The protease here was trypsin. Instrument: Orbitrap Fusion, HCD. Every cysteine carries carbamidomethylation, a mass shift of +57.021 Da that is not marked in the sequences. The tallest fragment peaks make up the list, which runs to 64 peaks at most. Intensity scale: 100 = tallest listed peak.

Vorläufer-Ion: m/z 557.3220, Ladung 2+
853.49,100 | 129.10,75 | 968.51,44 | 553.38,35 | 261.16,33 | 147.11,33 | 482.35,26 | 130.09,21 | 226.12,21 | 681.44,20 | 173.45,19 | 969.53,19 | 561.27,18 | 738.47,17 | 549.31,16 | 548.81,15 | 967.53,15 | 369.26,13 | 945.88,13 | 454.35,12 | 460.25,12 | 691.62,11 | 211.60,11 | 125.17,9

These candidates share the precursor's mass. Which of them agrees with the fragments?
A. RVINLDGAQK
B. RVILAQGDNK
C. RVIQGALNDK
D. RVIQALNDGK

Choice B (RVILAQGDNK).

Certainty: 99%
Fragment matches:
m/z 129.10: y1-H2O
m/z 130.09: y1-NH3
m/z 147.11: y1
m/z 261.16: y2
m/z 369.26: b3
m/z 482.35: b4
m/z 548.81: precursor-NH3++
m/z 549.31: precursor-NH3++ M+1
m/z 553.38: b5
m/z 561.27: y5
m/z 681.44: b6
m/z 738.47: b7
m/z 853.49: b8
m/z 967.53: b9